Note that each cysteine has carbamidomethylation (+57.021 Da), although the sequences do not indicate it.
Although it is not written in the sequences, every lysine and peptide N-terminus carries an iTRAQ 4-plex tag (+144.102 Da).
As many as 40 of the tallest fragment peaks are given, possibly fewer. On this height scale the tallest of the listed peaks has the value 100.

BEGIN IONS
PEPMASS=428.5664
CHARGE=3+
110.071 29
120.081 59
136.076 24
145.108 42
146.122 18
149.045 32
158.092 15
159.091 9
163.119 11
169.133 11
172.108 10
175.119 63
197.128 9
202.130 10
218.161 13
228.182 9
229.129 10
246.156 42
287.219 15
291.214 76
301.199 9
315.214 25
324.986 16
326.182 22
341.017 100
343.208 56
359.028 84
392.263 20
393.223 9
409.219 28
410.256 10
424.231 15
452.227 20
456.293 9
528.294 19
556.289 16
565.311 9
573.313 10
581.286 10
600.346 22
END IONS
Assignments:
120.08 F immonium
136.08 Y immonium
145.11 whole tag
158.09 y1-17
172.11 y3(2+)
175.12 y1
218.16 a1
229.13 y2-17
246.16 b1
326.18 y3-17
343.21 y3
409.22 b2
456.29 y4
528.29 a3
556.29 b3
600.35 y6
Likeliest peptide: TYFQGSLPAR
How sure: 99%
Mods: only the fixed ones | Molecular formula: C56[13C]3H90N15[15N]O16 | Precursor mass error: -1.4 ppm | Intensity explained: 44% | Bond coverage: 7 of 9 | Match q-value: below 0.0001 | Source protein: 2-iminobutanoate/2-iminopropanoate deaminase (Rida, P52760) | Residues: 98-107 | Species: Mus musculus

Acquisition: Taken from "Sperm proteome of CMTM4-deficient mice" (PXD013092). Biological source: Mus musculus. Proteins were proteolysed with trypsin. For these measurements the instrument was Q Exactive.